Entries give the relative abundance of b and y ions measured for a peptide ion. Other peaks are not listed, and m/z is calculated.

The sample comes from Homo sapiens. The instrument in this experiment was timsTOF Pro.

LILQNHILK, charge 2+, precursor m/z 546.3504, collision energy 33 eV
227.175:12 (b2) / 260.197:8 (y2) / 340.259:9 (b3) /
373.281:13 (y3) / 468.318:15 (b4) / 510.340:24 (y4) /
582.361:11 (b5) / 624.383:37 (y5) / 719.420:75 (b6) /
752.441:54 (y6) / 832.504:20 (b7) / 865.525:100 (y7) /
945.588:7 (b8) / 978.609:26 (y8)

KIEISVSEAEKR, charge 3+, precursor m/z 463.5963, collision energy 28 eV
303.214:53 (y2) / 360.188:70 (y6^2) / 371.229:40 (b3) /
432.257:47 (y3) / 484.313:37 (b4) / 503.294:67 (y4) /
571.345:4 (b5) / 630.843:46 (y11^2) / 632.336:70 (y5) /
670.413:46 (b6) / 719.368:100 (y6) / 757.445:15 (b7) /
818.437:24 (y7) / 886.488:26 (b8) / 905.469:11 (y8) /
1018.553:25 (y9)

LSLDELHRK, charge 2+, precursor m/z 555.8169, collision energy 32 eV
303.214:31 (y2) / 429.234:59 (b4) / 440.273:76 (y3) /
553.357:59 (y4) / 671.361:47 (b6) / 682.399:100 (y5) /
797.426:31 (y6) / 910.510:52 (y7) / 964.521:30 (b8) /
997.543:60 (y8)

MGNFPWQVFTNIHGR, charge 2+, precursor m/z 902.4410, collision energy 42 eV
303.112:8 (b3) / 369.199:80 (y3) / 450.181:61 (b4) /
482.283:100 (y4) / 547.233:33 (b5) / 596.326:46 (y5) /
697.374:22 (y6) / 844.442:80 (y7) / 861.371:69 (b7) /
943.511:47 (y8) / 960.440:44 (b8) / 1071.569:65 (y9) /
1257.649:69 (y10) / 1354.702:62 (y11) / 1572.742:21 (b13)

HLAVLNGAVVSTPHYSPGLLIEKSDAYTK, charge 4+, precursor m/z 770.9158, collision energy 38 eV
322.187:46 (b3) / 388.724:100 (b8^2) / 421.256:40 (b4) /
438.259:40 (b9^2) / 471.232:81 (y8^2) / 482.261:79 (y4) /
534.340:83 (b5) / 684.320:60 (y6) / 705.404:43 (b7) /
717.896:65 (y13^2) / 776.441:45 (b8) / 780.420:70 (b15^2) /
812.415:74 (y7) / 823.936:56 (b16^2) / 875.510:49 (b9) /
900.973:100 (b18^2) / 911.473:55 (y16^2) / 941.457:23 (y8) /
957.515:60 (b19^2) / 959.999:85 (y17^2) / 974.578:32 (b10) /
1010.523:40 (y18^2) / 1054.542:39 (y9) / 1061.610:93 (b11) /
1684.879:46 (y15)

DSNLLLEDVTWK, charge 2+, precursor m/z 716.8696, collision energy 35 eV
317.109:55 (b3) / 430.193:100 (b4) / 434.240:43 (y3) /
543.277:37 (b5) / 656.361:25 (b6) / 777.378:41 (y6) /
890.462:45 (y7) / 1003.546:45 (y8) / 1230.673:21 (y10)

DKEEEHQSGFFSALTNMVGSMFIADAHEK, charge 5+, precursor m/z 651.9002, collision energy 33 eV
373.172:63 (b3) / 465.738:78 (y8^2) / 484.251:68 (y4) /
594.252:58 (b10^2) / 599.278:44 (y5) / 603.285:60 (y11^2) /
667.786:99 (b11^2) / 670.315:45 (y6) / 711.302:100 (b12^2) /
718.339:98 (y13^2) / 768.316:62 (b6) / 783.400:39 (y7) /
825.884:73 (y15^2) / 853.886:60 (b15^2) / 930.468:63 (y8) /
1054.473:55 (b19^2) / 1061.508:34 (y9) / 1187.496:22 (b10) /
1205.562:39 (y11)

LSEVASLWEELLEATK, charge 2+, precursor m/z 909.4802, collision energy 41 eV
248.160:100 (y2) / 319.198:53 (y3) / 330.166:45 (b3) /
429.234:36 (b4) / 448.240:28 (y4) / 500.271:50 (b5) /
561.324:7 (y5) / 674.408:90 (y6) / 700.388:66 (b7) /
803.451:49 (y7) / 932.494:97 (y8) / 1015.509:28 (b9) /
1118.573:55 (y9) / 1231.657:88 (y10) / 1318.689:60 (y11) /
1389.726:36 (y12)

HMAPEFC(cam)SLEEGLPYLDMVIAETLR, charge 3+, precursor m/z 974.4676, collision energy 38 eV
437.173:89 (b7^2) / 537.231:68 (b9^2) / 566.239:24 (b5) /
702.414:100 (y6) / 710.879:40 (y12^2) / 751.326:58 (b13^2) /
801.483:48 (y7) / 932.523:43 (y8) / 1047.550:67 (y9) /
1160.634:47 (y10) / 1420.750:41 (y12) / 1501.645:57 (b13)

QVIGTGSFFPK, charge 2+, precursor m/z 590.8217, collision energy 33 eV
228.134:48 (b2) / 244.166:42 (y2) / 341.218:26 (b3) /
398.240:21 (b4) / 499.287:23 (b5) / 538.302:26 (y4) /
625.334:20 (y5) / 643.341:25 (b7) / 682.356:33 (y6) /
783.404:39 (y7) / 840.425:100 (y8) / 953.509:84 (y9) /
1034.531:10 (b10) / 1052.578:37 (y10)

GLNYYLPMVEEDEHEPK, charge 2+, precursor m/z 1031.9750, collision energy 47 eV
285.156:100 (b3) / 448.219:73 (b4) / 611.282:58 (b5) /
639.310:28 (y5) / 724.366:63 (b6) / 952.460:78 (b8) /
1012.422:82 (y8) / 1339.583:50 (y11) / 1452.667:65 (y12)

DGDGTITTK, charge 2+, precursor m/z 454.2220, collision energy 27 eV
248.160:47 (y2) / 288.083:44 (b3) / 349.208:100 (y3) /
446.152:54 (b5) / 462.292:49 (y4) / 559.236:27 (b6) /
563.340:56 (y5) / 620.361:69 (y6) / 660.284:39 (b7) /
735.388:47 (y7) / 792.410:21 (y8)

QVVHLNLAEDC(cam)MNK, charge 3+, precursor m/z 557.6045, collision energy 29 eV
392.196:66 (y3) / 438.259:95 (b8^2) / 464.262:38 (b4) /
552.227:94 (y4) / 560.293:44 (b10^2) / 667.254:52 (y5) /
691.389:80 (b6) / 722.340:73 (y12^2) / 796.296:100 (y6) /
867.333:63 (y7) / 875.510:36 (b8) / 980.418:40 (y8) /
1094.460:33 (y9) / 1119.579:55 (b10) / 1207.545:37 (y10)

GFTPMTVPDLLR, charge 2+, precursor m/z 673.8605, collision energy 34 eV
288.203:39 (y2) / 401.287:36 (y3) / 516.314:42 (y4) /
613.367:100 (y5) / 712.435:73 (y6) / 813.483:34 (y7) /
944.523:17 (y8) / 1041.576:36 (y9) / 1059.518:47 (b10)